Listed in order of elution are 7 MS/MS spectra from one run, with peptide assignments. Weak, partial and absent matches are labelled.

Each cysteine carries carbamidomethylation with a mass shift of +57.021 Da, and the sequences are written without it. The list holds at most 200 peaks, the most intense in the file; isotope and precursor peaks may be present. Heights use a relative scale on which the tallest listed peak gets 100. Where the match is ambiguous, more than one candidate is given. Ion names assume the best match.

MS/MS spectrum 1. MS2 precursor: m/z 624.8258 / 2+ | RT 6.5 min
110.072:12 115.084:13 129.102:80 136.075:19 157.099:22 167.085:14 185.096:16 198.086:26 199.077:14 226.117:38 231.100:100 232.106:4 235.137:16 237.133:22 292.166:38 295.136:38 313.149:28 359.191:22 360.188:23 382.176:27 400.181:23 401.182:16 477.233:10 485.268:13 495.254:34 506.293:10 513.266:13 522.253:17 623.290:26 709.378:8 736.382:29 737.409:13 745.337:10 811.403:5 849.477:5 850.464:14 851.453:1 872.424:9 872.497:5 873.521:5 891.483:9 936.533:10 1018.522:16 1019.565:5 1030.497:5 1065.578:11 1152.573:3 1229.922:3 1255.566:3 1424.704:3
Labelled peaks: 231.100 is y2, 359.191 is y3, 522.253 is y4, 736.382 is y6, 849.477 is y7, 313.149 is b3, 400.181 is b4, 513.266 is b5, 360.188 is y6-NH3++, 295.136 is b3-H2O, 382.176 is b4-H2O, 495.254 is b5-H2O, 709.378 is b7-H2O, 157.099 is a2, 485.268 is a5, 226.117 is internal-PQ, 292.166 is internal-YK, 506.293 is internal-ITYK, 136.075 is immonium Y, 232.106 is y2 M+1
Peptide: SPQSIITYKPD
ID confidence: 99%
Alternatives: none close
PTMs: none
Mass error: -2.2 ppm
Matched intensity: 56%
Bonds covered: 6 of 10
Order not shown by the fragments: S1-Q3, I6-T7, P10-D11

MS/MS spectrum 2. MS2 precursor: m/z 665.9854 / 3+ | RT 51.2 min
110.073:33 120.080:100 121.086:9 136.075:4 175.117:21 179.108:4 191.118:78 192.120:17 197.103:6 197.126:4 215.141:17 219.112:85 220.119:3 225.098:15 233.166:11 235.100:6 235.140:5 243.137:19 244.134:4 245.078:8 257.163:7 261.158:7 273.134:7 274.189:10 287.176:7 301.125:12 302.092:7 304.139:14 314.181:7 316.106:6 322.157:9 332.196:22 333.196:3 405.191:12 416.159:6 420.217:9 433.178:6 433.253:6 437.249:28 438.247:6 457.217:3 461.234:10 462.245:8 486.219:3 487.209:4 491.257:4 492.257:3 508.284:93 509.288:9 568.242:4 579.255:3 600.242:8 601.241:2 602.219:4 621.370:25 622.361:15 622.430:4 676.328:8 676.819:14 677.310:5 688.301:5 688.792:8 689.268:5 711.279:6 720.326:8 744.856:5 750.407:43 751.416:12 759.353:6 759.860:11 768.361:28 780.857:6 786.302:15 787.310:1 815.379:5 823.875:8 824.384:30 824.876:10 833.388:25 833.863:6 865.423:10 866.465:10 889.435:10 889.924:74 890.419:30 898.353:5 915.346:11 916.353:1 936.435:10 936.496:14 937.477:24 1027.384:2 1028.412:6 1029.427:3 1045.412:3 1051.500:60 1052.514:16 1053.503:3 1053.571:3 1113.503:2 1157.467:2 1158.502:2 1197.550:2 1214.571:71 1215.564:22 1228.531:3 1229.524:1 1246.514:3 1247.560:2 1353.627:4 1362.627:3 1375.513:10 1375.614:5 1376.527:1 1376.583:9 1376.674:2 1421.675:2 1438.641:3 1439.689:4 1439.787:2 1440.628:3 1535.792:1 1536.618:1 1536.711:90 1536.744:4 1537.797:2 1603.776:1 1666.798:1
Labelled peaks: 175.117 is y1, 274.189 is y2, 437.249 is y3, 508.284 is y4, 621.370 is y5, 750.407 is y6, 865.423 is y7, 936.496 is y8, 1051.500 is y9, 1214.571 is y10, 676.328 is y11++, 1438.641 is y12, 768.361 is y13++, 889.435 is y15++, 219.112 is b2, 332.196 is b3, 461.234 is b4, 1246.514 is b11, 688.301 is b12++, 257.163 is y2-NH3, 420.217 is y3-NH3, 491.257 is y4-NH3, 1197.550 is y10-NH3, 759.353 is y13-H2O++, 759.860 is y13-NH3++, 823.875 is y14-H2O++, 824.384 is y14-NH3++, 314.181 is b3-H2O, 1113.503 is b10-H2O, 1228.531 is b11-H2O, 191.118 is a2, 197.103 is internal-SH-CO, 225.098 is internal-SH, 233.166 is internal-FL-CO, 245.078 is internal-DE, 261.158 is internal-FL, 600.242 is internal-PSHYD, 110.073 is immonium H, 120.080 is immonium F, 136.075 is immonium Y, 192.120 is a2 M+1, 333.196 is b3 M+1, 509.288 is y4 M+1, 601.241 is internal-PSHYD M+1, 751.416 is y6 M+1, 1215.564 is y10 M+1, 1229.524 is b11-H2O M+1
Peptide: AFLQ(deam)PSHYDADEIAYVR
ID confidence: 98%
Alternatives: none close
PTMs: deamidation on Q4
Mass error: -1.5 ppm
Matched intensity: 59%
Bonds covered: 15 of 16
Order not shown by the fragments: A1-F2

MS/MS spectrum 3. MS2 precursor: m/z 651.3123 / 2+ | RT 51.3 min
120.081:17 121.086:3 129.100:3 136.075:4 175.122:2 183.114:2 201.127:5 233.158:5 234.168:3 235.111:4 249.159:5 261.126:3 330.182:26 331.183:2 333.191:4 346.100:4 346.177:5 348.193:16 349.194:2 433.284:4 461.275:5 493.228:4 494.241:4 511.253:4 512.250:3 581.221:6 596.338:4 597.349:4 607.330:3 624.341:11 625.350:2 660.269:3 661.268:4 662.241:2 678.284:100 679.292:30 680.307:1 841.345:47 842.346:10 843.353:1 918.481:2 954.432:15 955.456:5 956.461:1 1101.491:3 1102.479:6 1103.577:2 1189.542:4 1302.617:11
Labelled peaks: none made
Peptide: no reliable match

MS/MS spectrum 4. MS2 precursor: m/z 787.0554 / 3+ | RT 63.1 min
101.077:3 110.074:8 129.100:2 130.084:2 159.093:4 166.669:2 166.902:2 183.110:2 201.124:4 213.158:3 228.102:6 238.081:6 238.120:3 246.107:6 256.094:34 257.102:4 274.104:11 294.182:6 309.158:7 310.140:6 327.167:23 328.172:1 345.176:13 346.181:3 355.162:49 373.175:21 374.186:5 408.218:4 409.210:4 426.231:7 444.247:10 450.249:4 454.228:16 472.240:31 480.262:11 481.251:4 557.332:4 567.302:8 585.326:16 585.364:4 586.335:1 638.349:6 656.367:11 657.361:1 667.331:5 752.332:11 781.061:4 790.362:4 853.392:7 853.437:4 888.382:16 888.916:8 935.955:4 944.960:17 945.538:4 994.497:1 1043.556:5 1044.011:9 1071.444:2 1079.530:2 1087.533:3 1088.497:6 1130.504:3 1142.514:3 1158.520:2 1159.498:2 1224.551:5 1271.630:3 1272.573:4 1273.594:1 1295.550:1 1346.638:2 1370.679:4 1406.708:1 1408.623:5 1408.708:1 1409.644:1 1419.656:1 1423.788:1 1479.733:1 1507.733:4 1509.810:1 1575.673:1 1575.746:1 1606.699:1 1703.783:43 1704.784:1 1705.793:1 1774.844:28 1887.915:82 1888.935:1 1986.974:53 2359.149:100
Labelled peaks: 294.182 is y2, 480.262 is y3, 309.158 is y4++, 1703.783 is y13, 1774.844 is y14, 1887.915 is y15, 1986.974 is y16, 274.104 is b3, 373.175 is b4, 472.240 is b5, 585.326 is b6, 656.367 is b7, 130.084 is y1-NH3, 935.955 is y15-NH3++, 256.094 is b3-H2O, 355.162 is b4-H2O, 454.228 is b5-H2O, 638.349 is b7-H2O, 246.107 is a3, 345.176 is a4, 444.247 is a5, 557.332 is a6, 781.061 is parent-H2O+++, 2359.149 is parent, 201.124 is internal-TV, 213.158 is internal-VL, 110.074 is immonium H, 159.093 is immonium W, 346.181 is a4 M+1, 1704.784 is y13 M+1, 1705.793 is y13 M+2
Peptide: N(deam)GTVVLAPSNPRDEYQHWFK
ID confidence: 90%
Alternatives: none close
PTMs: deamidation on N1
Mass error: +2.1 ppm
Matched intensity: 70%
Bonds covered: 8 of 19
Order not shown by the fragments: N1-T3, P8-Q16, F19-K20

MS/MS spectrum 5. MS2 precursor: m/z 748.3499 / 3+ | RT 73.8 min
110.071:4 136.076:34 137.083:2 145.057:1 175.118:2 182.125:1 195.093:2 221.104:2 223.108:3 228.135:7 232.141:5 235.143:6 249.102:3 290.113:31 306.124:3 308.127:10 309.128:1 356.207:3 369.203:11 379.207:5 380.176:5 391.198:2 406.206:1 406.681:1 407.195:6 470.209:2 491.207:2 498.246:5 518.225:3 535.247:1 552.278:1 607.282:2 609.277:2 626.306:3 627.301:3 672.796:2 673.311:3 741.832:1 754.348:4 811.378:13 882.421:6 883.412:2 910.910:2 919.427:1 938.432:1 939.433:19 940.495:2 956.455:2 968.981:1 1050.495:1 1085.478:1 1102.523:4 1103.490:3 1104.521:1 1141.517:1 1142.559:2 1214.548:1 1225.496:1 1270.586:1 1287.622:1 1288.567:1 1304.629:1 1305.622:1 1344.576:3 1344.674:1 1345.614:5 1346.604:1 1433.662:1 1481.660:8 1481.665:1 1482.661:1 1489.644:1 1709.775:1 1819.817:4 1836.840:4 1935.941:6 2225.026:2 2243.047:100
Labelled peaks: 175.118 is y1, 232.141 is y2, 369.203 is y3, 498.246 is y4, 626.306 is y5, 754.348 is y6, 811.378 is y7, 882.421 is y8, 939.433 is y9, 1102.523 is y10, 672.796 is y13++, 1481.665 is y14, 1836.840 is y17, 1935.941 is y18, 308.127 is b3, 407.195 is b4, 535.247 is b5, 956.455 is b9, 1141.517 is b11, 1304.629 is b12, 609.277 is y5-NH3, 1085.478 is y10-NH3, 607.282 is y11-NH3++, 1819.817 is y17-NH3, 290.113 is b3-H2O, 518.225 is b5-NH3, 938.432 is b9-H2O, 1344.576 is b13-NH3, 2243.047 is parent, 228.135 is internal-VQ, 391.198 is internal-YVQ, 110.071 is immonium H, 136.076 is immonium Y, 309.128 is b3 M+1, 1305.622 is b12 M+1, 1482.661 is y14 M+1
Peptide: GSYVQVQHGGQYGAGQQQ(deam)HGR
ID confidence: 95%
Alternatives: none close
PTMs: deamidation on Q18
Mass error: +0.7 ppm
Matched intensity: 78%
Bonds covered: 16 of 20
Order not shown by the fragments: G1-Y3, V6-Q7, G10-Q11

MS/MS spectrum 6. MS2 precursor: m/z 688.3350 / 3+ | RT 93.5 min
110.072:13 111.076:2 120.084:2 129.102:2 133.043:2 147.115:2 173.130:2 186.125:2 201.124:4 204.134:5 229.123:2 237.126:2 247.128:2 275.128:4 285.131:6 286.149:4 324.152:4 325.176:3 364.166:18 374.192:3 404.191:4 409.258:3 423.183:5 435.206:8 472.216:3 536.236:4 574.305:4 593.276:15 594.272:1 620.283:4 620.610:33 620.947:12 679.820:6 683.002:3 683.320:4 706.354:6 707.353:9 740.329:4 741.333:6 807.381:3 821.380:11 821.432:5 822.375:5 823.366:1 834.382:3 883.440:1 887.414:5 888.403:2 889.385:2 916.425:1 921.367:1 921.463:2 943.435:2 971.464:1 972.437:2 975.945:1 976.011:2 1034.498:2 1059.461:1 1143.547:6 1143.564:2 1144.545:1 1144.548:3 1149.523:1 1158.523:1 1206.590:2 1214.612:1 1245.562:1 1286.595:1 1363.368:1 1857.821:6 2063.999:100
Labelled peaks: 147.115 is y1, 204.134 is y2, 364.166 is y3, 435.206 is y4, 593.276 is y6, 706.354 is y7, 821.380 is y8, 1034.498 is y10, 201.124 is b2, 574.305 is b5, 1143.547 is b10, 129.102 is y1-H2O, 186.125 is y2-H2O, 173.130 is a2, 374.192 is internal-VHH, 110.072 is immonium H, 120.084 is immonium F, 133.043 is immonium C(cam), 111.076 is immonium H M+1, 1144.545 is b10 M+1, 1144.548 is b10 M+1
Peptide: ISVHHFHGNNVDLGTACGK
ID confidence: 85%
Alternatives: anything else, 15%
PTMs: only the fixed ones
Mass error: +1.4 ppm
Matched intensity: 28%
Bonds covered: 11 of 18
Order not shown by the fragments: I1-S2, V3-H5, F6-N9, G14-T15

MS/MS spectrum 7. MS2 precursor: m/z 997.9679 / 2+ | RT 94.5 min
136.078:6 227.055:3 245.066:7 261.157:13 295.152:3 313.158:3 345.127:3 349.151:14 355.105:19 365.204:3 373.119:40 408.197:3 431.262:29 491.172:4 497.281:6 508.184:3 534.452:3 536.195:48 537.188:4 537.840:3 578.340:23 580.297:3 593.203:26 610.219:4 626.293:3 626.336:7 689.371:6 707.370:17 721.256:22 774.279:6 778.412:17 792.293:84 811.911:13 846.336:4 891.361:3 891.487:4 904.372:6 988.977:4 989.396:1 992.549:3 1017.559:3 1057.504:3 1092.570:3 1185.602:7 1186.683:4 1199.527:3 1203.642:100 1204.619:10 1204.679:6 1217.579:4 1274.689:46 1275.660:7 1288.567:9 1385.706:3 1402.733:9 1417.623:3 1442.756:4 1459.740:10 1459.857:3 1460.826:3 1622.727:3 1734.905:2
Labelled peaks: 261.157 is y2, 431.262 is y4, 578.340 is y5, 707.370 is y6, 778.412 is y7, 891.487 is y8, 992.549 is y9, 1203.642 is y11, 1274.689 is y12, 1402.733 is y13, 1459.740 is y14, 811.911 is y15++, 373.119 is b3, 593.203 is b5, 721.256 is b6, 792.293 is b7, 1288.567 is b12, 1417.623 is b13, 689.371 is y6-H2O, 1385.706 is y13-NH3, 1442.756 is y14-NH3, 355.105 is b3-H2O, 774.279 is b7-H2O, 1199.527 is b11-H2O, 345.127 is a3, 988.977 is parent-H2O++, 349.151 is internal-YGQ, 136.078 is immonium Y
Peptide: CTQ(-nh3)YGQAPNTLAEFGLNK
ID confidence: 70%
Alternatives: anything else, 30%

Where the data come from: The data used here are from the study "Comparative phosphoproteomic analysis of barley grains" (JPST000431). The study asks how abscisic acid signalling through protein phosphorylation changes during after-ripening, when barley seed dormancy is lost. Phosphoproteomes of embryos from barley grains were compared. Experimental condition: organism: Hordeum vulgare; material: seed embryo; extract: phosphopeptide enrichment (HAMMOC). The proteins underwent trypsin digestion. Spectra were acquired on TripleTOF 5600.